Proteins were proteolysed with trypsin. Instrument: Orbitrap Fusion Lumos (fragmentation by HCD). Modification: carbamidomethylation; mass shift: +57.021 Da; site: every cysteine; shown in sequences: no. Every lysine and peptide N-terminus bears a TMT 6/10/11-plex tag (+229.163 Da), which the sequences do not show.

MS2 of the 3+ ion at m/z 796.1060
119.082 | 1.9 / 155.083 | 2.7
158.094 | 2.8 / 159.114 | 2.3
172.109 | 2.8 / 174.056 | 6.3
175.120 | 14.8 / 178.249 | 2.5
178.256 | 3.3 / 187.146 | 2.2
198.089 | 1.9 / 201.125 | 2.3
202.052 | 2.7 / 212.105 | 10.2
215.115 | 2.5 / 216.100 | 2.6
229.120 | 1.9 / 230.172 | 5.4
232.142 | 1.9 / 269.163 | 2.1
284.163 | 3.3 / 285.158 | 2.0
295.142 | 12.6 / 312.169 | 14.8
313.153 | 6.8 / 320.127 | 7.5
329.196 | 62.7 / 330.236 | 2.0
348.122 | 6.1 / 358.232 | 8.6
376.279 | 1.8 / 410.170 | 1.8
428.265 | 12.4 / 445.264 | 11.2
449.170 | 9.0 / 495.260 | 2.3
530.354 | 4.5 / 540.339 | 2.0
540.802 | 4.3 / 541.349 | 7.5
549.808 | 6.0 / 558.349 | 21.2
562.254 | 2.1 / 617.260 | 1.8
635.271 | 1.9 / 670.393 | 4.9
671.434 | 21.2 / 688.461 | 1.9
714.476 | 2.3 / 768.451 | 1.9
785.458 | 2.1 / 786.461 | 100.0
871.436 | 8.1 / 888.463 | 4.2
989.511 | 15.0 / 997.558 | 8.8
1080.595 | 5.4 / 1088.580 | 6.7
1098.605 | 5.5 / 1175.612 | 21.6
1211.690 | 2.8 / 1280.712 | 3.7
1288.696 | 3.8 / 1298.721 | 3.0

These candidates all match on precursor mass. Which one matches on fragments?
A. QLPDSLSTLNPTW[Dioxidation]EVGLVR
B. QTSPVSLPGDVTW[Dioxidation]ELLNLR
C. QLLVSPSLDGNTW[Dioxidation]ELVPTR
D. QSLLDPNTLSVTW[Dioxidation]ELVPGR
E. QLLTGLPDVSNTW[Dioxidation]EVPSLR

The peptide is QSLLDPNTLSVTW[Dioxidation]ELVPGR (D). Series b and y, matched ions: 4 for A, 2 for B, 2 for C, 21 for D and 2 for E.

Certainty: fairly high
Peak assignments: 786.461: b5 | 329.196: y3 | 1175.612: y10 | 558.349: b3 | 671.434: b4 | 989.511: y8 | 175.120: y1 | 312.169: y3-NH3 | 295.142: int(PNT-H2O) | 428.265: y4 | 445.264: b2 | 212.105: int(PN) | 449.170: int(TW[Dioxidation]E) | 997.558: b7 | 358.232: b1 | 871.436: y7-NH3 | 541.349: y5 | 320.127: int(TW[Dioxidation]) | 313.153: int(PNT) | 1088.580: y9 | 348.122: int(W[Dioxidation]E) | 1098.605: b8 | 230.172: intact tag | 1080.595: b8-H2O | 670.393: y6 | 530.354: a3 | 888.463: y7 | 1288.696: y11 | 1280.712: b10-H2O | 1298.721: b10 | 158.094: y1-NH3 | 1211.690: b9 | 155.083: int(PG) | 216.100: int(NT) | 215.115: y2-NH3 | 201.125: int(SL) | 495.260: y8^2 | 562.254: int(TW[Dioxidation]EL) | 540.339: b3-H2O | 330.236: a1 | 229.120: int(LD) | 198.089: int(NT-H2O) | 232.142: y2 | 768.451: b5-H2O